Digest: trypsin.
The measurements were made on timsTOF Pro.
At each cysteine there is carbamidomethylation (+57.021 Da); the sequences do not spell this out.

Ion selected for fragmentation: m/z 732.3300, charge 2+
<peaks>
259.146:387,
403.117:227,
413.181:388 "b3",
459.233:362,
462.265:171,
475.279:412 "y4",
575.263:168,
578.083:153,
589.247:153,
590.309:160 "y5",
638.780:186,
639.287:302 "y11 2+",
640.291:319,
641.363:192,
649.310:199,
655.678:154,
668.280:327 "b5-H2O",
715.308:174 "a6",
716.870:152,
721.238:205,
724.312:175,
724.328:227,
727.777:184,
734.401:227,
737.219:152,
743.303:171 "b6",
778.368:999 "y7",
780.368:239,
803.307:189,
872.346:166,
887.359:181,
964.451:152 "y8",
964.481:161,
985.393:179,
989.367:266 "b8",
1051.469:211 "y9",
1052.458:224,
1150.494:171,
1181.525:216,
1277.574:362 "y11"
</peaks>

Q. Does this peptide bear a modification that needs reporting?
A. No, there is none to report.

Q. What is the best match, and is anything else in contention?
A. WPESWGMDSLQK (almost certain)

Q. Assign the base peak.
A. The peak at m/z 778.368 is y7: the last 7 residues (GMDSLQK), charge 1+.

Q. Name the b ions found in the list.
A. b3, b6 and b8.